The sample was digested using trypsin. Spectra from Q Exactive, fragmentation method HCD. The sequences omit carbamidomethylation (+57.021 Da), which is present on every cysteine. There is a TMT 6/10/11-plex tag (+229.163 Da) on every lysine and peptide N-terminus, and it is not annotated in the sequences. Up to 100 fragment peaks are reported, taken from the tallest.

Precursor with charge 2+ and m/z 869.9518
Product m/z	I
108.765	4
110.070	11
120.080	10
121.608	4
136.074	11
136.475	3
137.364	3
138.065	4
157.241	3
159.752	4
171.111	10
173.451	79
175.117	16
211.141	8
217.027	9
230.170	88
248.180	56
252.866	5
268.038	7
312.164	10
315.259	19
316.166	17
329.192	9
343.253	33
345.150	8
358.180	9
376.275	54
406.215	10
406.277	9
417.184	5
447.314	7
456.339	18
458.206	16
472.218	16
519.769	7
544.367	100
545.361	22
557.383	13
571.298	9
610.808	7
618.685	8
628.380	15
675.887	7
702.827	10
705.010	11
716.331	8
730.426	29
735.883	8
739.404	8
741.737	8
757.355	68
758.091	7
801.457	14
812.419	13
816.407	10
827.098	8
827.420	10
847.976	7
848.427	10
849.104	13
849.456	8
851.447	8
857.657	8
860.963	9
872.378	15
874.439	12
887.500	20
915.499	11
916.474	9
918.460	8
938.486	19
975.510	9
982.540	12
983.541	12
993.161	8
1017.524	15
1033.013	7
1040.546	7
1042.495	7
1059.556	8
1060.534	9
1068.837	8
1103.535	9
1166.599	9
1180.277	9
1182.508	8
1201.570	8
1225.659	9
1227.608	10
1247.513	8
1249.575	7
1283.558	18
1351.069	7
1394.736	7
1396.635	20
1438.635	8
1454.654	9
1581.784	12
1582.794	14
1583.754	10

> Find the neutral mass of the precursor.
Computed: 1737.889 Da. Method: (m/z − 1.00728) × 2.

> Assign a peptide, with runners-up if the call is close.
ILTYFN(deam)GENQPGR (confidence 99%)

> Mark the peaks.
175.117,y1
329.192,y3
571.298,y5
757.355,y7
872.378,y8
1182.508,y10
1283.558,y11
1396.635,y12
343.253,b1
456.339,b2
557.383,b3
982.540,b6
312.164,y3-NH3
315.259,a1
120.080,Imm-F
136.074,Imm-Y
230.170,intact tag
983.541,b6 iso1

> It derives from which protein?
Phosphatidylinositol 3,4,5-trisphosphate 3-phosphatase and protein-tyrosine-phosphatase PTEN2A (PTEN2A, Q9LT75), residues 320 to 332 (other genes whose proteins hold it: 1).

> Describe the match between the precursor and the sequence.
The m/z calculates to 869.9517, so the error is +0.1 ppm.

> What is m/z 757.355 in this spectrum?
m/z 757.355, ion y7, the last 7 residues (GENQPGR), charge 1+.

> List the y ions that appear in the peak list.
y1, y3, y5, y7, y8, y10, y11 and y12.